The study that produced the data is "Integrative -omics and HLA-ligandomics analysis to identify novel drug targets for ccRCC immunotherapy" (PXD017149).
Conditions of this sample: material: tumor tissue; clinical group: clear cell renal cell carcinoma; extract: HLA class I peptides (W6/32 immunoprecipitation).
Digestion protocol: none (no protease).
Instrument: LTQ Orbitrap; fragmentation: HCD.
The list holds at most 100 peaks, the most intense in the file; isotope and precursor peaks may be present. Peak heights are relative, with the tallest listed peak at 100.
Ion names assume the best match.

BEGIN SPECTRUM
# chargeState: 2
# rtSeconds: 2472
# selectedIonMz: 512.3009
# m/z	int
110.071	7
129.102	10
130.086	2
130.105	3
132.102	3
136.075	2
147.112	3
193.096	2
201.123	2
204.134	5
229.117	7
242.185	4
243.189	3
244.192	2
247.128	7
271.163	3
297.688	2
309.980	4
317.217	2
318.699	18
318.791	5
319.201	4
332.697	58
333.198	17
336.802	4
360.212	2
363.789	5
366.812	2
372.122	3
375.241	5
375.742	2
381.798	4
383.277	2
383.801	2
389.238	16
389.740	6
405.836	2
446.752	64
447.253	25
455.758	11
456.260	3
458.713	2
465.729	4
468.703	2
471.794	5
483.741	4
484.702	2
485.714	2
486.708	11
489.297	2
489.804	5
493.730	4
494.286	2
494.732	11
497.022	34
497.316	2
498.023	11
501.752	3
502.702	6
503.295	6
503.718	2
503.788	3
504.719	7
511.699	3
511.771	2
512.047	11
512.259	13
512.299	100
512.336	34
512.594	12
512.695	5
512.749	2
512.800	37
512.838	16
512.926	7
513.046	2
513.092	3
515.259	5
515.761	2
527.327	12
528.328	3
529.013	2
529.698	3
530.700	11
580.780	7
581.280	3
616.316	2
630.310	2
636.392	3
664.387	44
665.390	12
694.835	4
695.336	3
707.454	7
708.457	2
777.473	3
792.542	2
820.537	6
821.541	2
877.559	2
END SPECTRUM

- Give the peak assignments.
  132.102 (y1), 247.128 (y2), 360.212 (y3), 383.277 (b3), 527.327 (b5), 664.387 (b6), 332.697 (b6++), 777.473 (b7), 389.238 (b7++), 446.752 (b8++), 229.117 (y2-H2O), 636.392 (a6), 503.295 (prec-H2O++), 503.788 (prec-NH3++), 512.299 (prec++), 201.123 (int IS), 110.071 (imm(H)), 333.198 (b6++ isotope), 389.740 (b7++ isotope), 447.253 (b8++ isotope), 528.328 (b5 isotope), 665.390 (b6 isotope)

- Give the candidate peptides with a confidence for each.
  1. RIISGHIDL, near certain

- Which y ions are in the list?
  y1, y2 and y3.

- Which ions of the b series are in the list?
  b3, b5, b6, b7 and b8.

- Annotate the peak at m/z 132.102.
  m/z 132.102 is labelled y1, which refers to the last residue (L), charge 1+.

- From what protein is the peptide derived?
  E3 UFM1-protein ligase 1 (UFL1, O94874), residues 163 to 171.